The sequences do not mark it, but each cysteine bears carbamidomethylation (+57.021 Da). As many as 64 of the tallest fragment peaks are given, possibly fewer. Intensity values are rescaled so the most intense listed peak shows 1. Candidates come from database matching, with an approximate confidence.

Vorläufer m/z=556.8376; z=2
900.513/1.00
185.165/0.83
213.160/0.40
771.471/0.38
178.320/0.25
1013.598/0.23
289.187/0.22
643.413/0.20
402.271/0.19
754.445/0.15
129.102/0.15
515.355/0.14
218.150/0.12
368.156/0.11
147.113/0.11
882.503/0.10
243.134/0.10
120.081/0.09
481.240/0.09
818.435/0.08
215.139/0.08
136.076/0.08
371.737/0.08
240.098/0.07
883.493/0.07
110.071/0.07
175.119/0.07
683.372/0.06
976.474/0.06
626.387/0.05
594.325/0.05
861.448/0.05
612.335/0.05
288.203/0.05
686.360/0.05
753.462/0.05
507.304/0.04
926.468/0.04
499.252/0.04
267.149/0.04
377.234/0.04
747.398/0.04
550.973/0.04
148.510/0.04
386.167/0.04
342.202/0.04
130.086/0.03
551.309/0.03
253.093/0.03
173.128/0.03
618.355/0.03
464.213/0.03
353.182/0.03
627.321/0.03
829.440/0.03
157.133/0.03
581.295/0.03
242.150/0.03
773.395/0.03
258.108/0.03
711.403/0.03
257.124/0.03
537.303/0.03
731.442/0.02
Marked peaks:
147.113 y1 +K
218.150 y2 +A
289.187 y3 +A
402.271 y4 +L
515.355 y5 +L
643.413 y6 +Q
771.471 y7 +Q
900.513 y8 +E
1013.598 y9 +L
507.304 y9 2+
213.160 b2 +VL
342.202 b3 +E
711.403 b6 +QQL
129.102 y1-H2O
130.086 y1-NH3
626.387 y6-NH3
754.445 y7-NH3
882.503 y8-H2O
883.493 y8-NH3
581.295 b5-NH3
185.165 a2
215.139 internal LE-CO
240.098 internal EQ-H2O
242.150 internal QL
243.134 internal LE
257.124 internal QQ
258.108 internal EQ
368.156 internal EQQ-H2O
386.167 internal EQQ
499.252 internal LEQQ
Leading candidate: VLEQQLLAAK, probability 0.99
Modifications: none; Calculated mass: 1111.6601 Da; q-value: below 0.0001; Residues whose order the peaks leave open: none

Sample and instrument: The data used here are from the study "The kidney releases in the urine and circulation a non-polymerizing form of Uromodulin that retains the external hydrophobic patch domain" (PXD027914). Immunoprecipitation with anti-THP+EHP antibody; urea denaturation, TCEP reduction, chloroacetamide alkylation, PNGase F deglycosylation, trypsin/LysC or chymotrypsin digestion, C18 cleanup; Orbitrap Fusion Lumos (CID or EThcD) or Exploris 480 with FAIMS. Sample details: organism: Homo sapiens; method: Orbitrap Fusion Lumos, trypsin digest, EThcD. Peptides were produced with trypsin as the protease. The spectra were recorded with HCD fragmentation.